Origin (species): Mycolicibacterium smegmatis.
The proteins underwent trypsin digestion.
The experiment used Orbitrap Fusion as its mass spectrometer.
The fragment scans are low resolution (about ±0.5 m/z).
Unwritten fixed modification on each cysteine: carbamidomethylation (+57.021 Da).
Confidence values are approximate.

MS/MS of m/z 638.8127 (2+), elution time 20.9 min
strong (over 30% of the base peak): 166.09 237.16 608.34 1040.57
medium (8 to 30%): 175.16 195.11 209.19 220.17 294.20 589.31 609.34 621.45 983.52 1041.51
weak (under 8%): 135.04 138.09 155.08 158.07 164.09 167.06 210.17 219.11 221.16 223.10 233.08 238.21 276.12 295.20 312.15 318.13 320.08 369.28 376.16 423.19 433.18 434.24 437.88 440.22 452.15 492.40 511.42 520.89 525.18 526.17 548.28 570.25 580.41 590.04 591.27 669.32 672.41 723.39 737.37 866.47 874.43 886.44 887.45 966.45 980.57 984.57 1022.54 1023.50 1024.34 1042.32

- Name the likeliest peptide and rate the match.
  VHGPYDPAAGHR 99%

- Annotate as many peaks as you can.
  y1 = 175.16; a2 = 209.19; b2-NH3 = 220.17; b2 = 237.16; b3-H2O = 276.12; b3 = 294.20; y3 = 369.28; y4 = 440.22; y9++ = 492.40; y10++ = 520.89; y11++ = 589.31; y6 = 608.34; y6 isotope = 609.34; b6 = 669.32; y7 = 723.39; y8 = 886.44; y8 isotope = 887.45; y9 = 983.52; y9 isotope = 984.57; y10-H2O = 1022.54; y10-NH3 = 1023.50; y10-NH3 isotope = 1024.34; y10 = 1040.57; y10 isotope = 1041.51

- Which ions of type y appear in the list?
  y1, y3, y4, y6, y7, y8, y9, y10 and y11.

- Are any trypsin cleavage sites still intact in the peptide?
  No, none.

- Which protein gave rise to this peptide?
  Glycogen debranching enzyme GlgX (glgX, I7GFV2), residues 77 to 88.